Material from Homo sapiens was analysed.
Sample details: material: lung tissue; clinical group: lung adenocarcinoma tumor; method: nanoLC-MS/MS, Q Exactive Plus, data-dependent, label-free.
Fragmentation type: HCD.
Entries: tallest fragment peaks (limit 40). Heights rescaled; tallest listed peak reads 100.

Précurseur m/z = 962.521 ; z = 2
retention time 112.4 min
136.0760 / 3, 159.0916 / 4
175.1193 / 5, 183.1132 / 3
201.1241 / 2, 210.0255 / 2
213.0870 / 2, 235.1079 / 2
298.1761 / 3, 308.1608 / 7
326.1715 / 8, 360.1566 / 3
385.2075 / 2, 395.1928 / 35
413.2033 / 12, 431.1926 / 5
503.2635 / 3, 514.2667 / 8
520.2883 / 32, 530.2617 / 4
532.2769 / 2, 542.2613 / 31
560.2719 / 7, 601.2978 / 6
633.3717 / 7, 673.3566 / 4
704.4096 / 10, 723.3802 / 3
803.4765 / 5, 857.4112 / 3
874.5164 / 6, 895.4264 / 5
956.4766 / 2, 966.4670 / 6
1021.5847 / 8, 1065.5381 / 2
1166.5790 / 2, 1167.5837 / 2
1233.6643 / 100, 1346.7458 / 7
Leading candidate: QTISFIPDFAVAIPTFR isolated at M+1
Posterior probability: 0.60
Close rivals: Q(+0.98)TISFIPDFAVAIPTFR (0.30)
Species: Homo sapiens
Neutral mass: 1923.027 Da (M+1 peak)
Assigned peaks for the first candidate: {"175.1193": "y1", "183.1132": "int IS-H2O", "201.1241": "int IS", "213.0870": "b2-NH3", "235.1079": "int SF", "326.1715": "b3-NH3", "360.1566": "int PDF", "413.2033": "b4-NH3", "431.1926": "int PDFA", "503.2635": "y4-NH3", "520.2883": "y4", "530.2617": "int PDFAV", "560.2719": "b5-NH3", "601.2978": "int PDFAVA", "633.3717": "y5", "673.3566": "b6-NH3", "704.4096": "y6", "803.4765": "y7", "874.5164": "y8", "1021.5847": "y9", "1233.6643": "y11", "1346.7458": "y12"}